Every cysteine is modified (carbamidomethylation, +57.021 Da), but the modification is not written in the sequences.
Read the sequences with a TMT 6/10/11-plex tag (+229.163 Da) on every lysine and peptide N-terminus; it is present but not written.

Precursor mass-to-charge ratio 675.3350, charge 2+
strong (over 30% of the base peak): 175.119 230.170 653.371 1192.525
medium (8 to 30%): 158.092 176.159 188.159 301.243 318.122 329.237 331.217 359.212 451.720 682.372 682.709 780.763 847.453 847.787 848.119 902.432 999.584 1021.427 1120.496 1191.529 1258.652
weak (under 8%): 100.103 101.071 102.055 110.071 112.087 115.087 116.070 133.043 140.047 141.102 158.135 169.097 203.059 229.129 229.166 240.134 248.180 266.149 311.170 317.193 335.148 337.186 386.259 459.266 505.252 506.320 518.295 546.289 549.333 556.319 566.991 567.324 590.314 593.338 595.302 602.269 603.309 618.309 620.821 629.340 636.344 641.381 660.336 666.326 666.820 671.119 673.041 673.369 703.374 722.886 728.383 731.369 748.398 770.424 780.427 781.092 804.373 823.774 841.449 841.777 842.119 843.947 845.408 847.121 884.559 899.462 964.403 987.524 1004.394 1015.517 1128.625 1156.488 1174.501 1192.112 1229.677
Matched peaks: 175.119 [y(1)], 335.148 [y(2)], 505.252 [y(4)], 804.373 [y(8)], 964.403 [y(9)], 1021.427 [y(10)], 329.237 [b(1)], 386.259 [b(2)], 546.289 [b(3)], 603.309 [b(4)], 660.336 [b(5)], 731.369 [b(6)], 845.408 [b(7)], 902.432 [b(8)], 1015.517 [b(9)], 158.092 [y(1)-NH3], 318.122 [y(2)-NH3], 602.269 [y(5)-NH3], 1004.394 [y(10)-NH3], 301.243 [a(1)], 518.295 [a(3)], 703.374 [a(6)], 987.524 [a(9)], 666.326 [precursor-H2O(2+)], 666.820 [precursor-NH3(2+)], 112.087 [imm. R-NH3], 133.043 [imm. C(cam)], 230.170 [tag ion]
Proposed sequence: VGCGGANGICR (0.99)
Formula: C50[13C]4H93N18[15N]O17S2 | Calculated mass: 1348.6543 Da | Error: +0.9 ppm | Share of listed intensity explained: 40% | Bonds covered: 10 of 10 | From protein: Phosphorylase b kinase regulatory subunit (NEMVEDRAFT_v1g191111, A7SLK1) | Protein's organism: Nematostella vectensis | Precursor neutral mass: 1348.655 Da | Order not fixed by the main ion series: none

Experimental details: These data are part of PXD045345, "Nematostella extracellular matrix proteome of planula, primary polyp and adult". This sample is of Nematostella vectensis origin. Experimental condition: material: decellularized mesoglea (extracellular matrix). Digestion protease: trypsin. The data come from Q Exactive.